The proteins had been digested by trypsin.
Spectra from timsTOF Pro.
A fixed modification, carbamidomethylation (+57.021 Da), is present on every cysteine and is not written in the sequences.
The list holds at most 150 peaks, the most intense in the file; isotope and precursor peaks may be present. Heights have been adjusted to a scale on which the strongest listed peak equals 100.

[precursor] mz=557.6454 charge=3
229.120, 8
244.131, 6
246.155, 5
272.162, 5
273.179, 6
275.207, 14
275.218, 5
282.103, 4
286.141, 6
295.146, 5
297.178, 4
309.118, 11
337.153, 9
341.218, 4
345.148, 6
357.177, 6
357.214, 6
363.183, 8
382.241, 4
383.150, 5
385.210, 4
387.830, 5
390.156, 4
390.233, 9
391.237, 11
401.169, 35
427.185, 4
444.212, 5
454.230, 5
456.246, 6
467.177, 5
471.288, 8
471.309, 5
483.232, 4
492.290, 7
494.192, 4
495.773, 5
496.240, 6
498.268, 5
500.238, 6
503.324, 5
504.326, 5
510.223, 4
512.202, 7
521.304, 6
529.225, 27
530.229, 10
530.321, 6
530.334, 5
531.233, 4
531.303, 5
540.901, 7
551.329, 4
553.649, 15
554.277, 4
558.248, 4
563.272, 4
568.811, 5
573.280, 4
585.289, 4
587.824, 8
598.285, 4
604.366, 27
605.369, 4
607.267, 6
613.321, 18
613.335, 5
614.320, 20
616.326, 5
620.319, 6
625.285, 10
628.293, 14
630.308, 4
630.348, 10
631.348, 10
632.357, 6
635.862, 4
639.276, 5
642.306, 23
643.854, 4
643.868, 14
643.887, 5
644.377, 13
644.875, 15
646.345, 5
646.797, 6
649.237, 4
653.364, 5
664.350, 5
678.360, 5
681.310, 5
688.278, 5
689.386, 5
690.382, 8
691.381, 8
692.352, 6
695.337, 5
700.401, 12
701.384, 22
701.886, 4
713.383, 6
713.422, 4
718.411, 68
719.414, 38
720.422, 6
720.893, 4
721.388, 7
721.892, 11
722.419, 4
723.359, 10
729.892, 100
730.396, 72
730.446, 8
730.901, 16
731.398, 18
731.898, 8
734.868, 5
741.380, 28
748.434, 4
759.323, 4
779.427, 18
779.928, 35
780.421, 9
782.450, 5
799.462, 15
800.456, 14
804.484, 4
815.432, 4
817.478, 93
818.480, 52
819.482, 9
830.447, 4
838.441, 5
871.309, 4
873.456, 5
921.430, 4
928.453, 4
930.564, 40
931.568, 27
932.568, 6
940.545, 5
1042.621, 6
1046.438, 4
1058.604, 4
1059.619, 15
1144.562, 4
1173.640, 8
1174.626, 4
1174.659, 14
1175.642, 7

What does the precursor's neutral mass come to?
1669.914 Da, obtained as 3 × (m/z − 1.00728).

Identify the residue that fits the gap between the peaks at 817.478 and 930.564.
With a residue mass of 113.084, leucine or isoleucine (L/I) matches the gap of 113.086.

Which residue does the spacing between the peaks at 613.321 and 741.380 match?
The residue matching the gap of 128.059 is glutamine (Q), residue mass 128.059.

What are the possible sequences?
LVGDLDQIVNTLDKK, probability 0.90

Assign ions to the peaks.
y2+: 275.207
y3+: 390.233
y4+: 503.324
y5+: 604.366
y6+: 718.411
y7+: 817.478
y8+: 930.564
y9+: 1058.604
y10+: 1173.640
y11++: 643.868
y12++: 701.384
y13++: 729.892
y14++: 779.427
b4+: 385.210
b6+: 613.321
b7+: 741.380
y6-H2O+: 700.401
y7-H2O+: 799.462
y9-NH3++: 521.304
y13-H2O++: 720.893
y13-NH3++: 721.388
b7-H2O+: 723.359
a4+: 357.214
a7+: 713.383
internal DL: 229.120
internal DK: 244.131
internal GDL: 286.141
internal QIV: 341.218
internal LDQ: 357.177
internal GDLD: 401.169
internal NTLD: 444.212
internal DQIV: 456.246
y5+ iso1: 605.369
y12++ iso1: 701.886
y6+ iso1: 719.414
y6+ iso2: 720.422
y13-NH3++ iso1: 721.892
y13++ iso1: 730.396
y13++ iso2: 730.901
y13++ iso3: 731.398
y7+ iso1: 818.480
y7+ iso2: 819.482
y8+ iso1: 931.568
y8+ iso2: 932.568

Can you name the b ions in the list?
b4, b6 and b7.